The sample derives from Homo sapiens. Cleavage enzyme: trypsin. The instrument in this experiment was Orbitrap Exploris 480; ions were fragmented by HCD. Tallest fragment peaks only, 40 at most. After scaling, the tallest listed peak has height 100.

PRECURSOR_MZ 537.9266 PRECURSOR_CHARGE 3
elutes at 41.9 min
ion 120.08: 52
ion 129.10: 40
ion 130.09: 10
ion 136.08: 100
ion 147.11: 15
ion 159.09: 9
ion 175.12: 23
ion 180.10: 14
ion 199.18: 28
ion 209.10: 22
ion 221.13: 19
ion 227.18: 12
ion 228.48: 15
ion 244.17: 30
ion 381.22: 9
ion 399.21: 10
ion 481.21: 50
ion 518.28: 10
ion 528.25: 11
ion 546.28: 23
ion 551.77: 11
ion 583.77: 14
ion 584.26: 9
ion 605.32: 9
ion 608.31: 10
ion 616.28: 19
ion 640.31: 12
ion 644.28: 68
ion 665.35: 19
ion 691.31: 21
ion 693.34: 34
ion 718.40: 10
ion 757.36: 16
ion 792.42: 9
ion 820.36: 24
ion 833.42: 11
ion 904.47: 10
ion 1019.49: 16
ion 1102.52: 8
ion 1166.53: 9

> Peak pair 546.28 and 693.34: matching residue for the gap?
Between the peaks lies a gap of 147.06, matching phenylalanine (F), for which the residue mass is 147.07.

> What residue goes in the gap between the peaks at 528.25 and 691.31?
The peaks are 163.06 apart, matching tyrosine (Y) with residue mass 163.06.

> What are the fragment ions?
175.12 → y(1)
399.21 → y(3)
528.25 → y(4)
691.31 → y(5)
820.36 → y(6)
546.28 → b(5)
693.34 → b(6)
792.42 → b(7)
665.35 → a(6)
120.08 → imm(F)
136.08 → imm(Y)

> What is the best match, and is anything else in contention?
NRGFAFVEYESHR
Probability: 99%
Likely co-fragmented peptide: HATGNYIIIM[+15.9949]DADLSHHPK, 4+, precursor 538.02. Ions: y(1) 147.11, b(2) 209.10, y(2) 244.17, y(3) 381.22, b(5) 481.21, y(4) 518.28, b(6) 644.28, y(6) 718.40, b(7) 757.36, y(7) 833.42, y(9) 1019.49, y(10) 1166.53